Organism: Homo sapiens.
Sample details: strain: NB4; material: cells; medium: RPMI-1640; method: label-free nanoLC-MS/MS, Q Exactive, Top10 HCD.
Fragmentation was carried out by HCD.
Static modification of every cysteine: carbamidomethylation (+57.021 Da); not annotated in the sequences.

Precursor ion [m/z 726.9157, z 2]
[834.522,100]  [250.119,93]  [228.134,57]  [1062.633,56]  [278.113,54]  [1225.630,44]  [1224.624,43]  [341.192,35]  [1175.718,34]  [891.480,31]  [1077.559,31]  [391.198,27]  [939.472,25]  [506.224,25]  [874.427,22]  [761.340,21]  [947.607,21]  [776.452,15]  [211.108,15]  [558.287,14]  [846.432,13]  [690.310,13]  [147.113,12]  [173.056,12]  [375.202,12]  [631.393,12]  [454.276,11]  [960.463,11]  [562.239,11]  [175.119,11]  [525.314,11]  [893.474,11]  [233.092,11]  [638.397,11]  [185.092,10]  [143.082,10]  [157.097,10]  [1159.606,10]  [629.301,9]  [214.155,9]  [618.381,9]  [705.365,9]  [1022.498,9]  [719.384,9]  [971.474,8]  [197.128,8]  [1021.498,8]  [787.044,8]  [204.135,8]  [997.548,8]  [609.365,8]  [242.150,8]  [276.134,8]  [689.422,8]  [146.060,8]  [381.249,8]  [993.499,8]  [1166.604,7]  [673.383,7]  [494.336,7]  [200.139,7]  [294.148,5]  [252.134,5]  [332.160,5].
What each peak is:
147.113  y1
197.128  int. PV
204.135  y2
250.119  a2
278.113  b2
341.192  y3
381.249  int. PVLA
391.198  b3
454.276  y4
494.336  int. PVLAI
506.224  b4
525.314  y5
631.393  int. PVLAIH
638.397  y6
834.522  y8
947.607  y9
1062.633  y10
1175.718  y11
Top candidate: NYIDLPVLAIHGK, very high
Modified residues: none
Calculated mass: 1451.8136 Da
Error: +2.2 ppm
Explained intensity: 46%
Protein's organism: Homo sapiens
Order not fixed by the main ion series: N1-Y2, P6-V7